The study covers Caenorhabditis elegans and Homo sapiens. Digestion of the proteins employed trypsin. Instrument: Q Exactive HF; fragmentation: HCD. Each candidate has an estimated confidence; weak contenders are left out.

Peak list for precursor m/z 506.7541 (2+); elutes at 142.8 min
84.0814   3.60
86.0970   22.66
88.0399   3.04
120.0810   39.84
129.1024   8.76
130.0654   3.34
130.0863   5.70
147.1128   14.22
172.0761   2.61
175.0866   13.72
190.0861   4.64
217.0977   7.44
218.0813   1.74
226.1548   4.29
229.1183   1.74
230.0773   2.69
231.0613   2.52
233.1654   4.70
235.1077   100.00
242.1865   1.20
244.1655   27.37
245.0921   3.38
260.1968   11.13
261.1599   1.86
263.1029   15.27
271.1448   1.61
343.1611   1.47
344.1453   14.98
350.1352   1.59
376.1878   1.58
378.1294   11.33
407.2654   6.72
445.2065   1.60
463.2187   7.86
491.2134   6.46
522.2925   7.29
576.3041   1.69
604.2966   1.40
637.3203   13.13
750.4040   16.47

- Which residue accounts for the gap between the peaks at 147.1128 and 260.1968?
  The residue mass of leucine or isoleucine (L/I) is 113.0841, which matches the gap of 113.0840.

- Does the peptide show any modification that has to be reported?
  No modification to report.

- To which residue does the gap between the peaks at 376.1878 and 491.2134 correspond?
  The interval measures 115.0256 and matches aspartate (D), residue mass 115.0269.

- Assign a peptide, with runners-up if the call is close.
  DFLDDFLK
P(correct): 0.99

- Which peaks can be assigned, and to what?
  147.1128 y1
260.1968 y2
407.2654 y3
522.2925 y4
637.3203 y5
750.4040 y6
263.1029 b2
376.1878 b3
491.2134 b4
129.1024 y1-H2O
130.0863 y1-NH3
242.1865 y2-H2O
245.0921 b2-H2O
88.0399 a1
235.1077 a2
463.2187 a4
229.1183 int(LD)
231.0613 int(DD)
233.1654 int(FL-CO)
261.1599 int(FL)
344.1453 int(LDD)
378.1294 int(DDF)
84.0814 Imm-K-NH3
86.0970 Imm-L/I
120.0810 Imm-F

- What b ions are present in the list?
  b2, b3 and b4.

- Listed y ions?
  y1, y2, y3, y4, y5 and y6.

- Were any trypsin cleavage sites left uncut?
  Missed sites: 0.